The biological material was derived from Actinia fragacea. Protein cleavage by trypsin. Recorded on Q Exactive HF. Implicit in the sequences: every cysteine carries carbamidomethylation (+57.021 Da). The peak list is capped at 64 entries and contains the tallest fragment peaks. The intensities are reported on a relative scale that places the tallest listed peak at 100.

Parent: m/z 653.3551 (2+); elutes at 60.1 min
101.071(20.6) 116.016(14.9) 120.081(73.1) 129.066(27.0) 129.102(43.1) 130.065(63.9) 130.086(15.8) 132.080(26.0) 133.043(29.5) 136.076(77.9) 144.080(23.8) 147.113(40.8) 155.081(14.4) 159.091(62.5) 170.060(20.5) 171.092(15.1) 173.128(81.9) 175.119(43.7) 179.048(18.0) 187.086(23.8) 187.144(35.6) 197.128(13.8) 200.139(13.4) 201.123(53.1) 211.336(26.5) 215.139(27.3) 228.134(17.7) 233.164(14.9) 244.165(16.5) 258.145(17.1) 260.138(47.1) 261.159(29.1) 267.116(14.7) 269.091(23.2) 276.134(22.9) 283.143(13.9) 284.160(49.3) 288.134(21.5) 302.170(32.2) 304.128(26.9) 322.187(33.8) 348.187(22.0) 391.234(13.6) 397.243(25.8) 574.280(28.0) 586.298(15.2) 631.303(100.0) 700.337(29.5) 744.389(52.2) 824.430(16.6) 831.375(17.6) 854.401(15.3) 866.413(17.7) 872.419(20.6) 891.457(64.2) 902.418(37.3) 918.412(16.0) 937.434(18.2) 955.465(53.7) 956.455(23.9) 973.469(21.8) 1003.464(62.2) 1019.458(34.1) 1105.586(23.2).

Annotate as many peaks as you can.
147.113: y1 | 261.159: y2 | 348.187: y3 | 574.280: y5 | 631.303: y6 | 744.389: y7 | 891.457: y8 | 1105.586: y10 | 201.123: b2 | 302.170: b3 | 129.102: y1-H2O | 130.086: y1-NH3 | 284.160: b3-H2O | 397.243: b4-H2O | 173.128: a2 | 120.081: Imm-F

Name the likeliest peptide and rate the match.
SLTLFLGPESNK, 99%
Probable second peptide in the scan: TWTAM[Oxidation]NTYFR (2+, m/z 653.80): 175.119: y1 | 288.134: b2 | 322.187: y2 | 586.298: y4 | 700.337: y5 | 918.412: y7 | 1019.458: y8